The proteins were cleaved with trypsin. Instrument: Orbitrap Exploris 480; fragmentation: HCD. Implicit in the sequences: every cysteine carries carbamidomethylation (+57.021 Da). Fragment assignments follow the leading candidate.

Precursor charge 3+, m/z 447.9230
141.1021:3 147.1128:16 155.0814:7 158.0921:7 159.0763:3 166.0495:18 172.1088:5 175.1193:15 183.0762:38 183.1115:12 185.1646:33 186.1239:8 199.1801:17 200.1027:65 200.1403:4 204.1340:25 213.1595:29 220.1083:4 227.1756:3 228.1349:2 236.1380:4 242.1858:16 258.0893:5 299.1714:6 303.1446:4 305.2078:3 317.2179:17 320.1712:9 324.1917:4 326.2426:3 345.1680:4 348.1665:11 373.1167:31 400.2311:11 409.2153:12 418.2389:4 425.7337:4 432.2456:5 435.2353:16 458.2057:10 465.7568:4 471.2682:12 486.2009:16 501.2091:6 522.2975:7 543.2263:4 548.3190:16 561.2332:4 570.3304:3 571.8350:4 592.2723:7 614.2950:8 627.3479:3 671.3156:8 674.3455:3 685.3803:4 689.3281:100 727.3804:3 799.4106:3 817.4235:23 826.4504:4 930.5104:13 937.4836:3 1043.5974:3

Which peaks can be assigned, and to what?
147.1128 (y1 +K) | 204.1340 (y2 +G) | 317.2179 (y3 +I) | 432.2456 (y4 +D) | 592.2723 (y5 +C) | 689.3281 (y6 +P) | 345.1680 (y6++) | 817.4235 (y7 +K) | 409.2153 (y7++) | 930.5104 (y8 +L) | 465.7568 (y8++) | 1043.5974 (y9 +L) | 522.2975 (y9++) | 571.8350 (y10++ +V) | 200.1027 (b2 +AQ) | 299.1714 (b3 +V) | 186.1239 (y2-H2O) | 671.3156 (y6-H2O) | 799.4106 (y7-H2O) | 627.3479 (y11-NH3++) | 183.0762 (b2-NH3) | 172.1088 (a2) | 185.1646 (internal VL-CO) | 199.1801 (internal LL-CO) | 200.1403 (internal QV-CO) | 213.1595 (internal VL) | 227.1756 (internal LL) | 228.1349 (internal QV) | 242.1858 (internal LK) | 258.0893 (internal PC) | 326.2426 (internal VLL) | 373.1167 (internal PCD) | 486.2009 (internal PCDI) | 501.2091 (internal KPCD) | 543.2263 (internal PCDIG)

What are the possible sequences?
AQVLLKPCDIGK, 99%

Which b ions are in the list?
b2 and b3.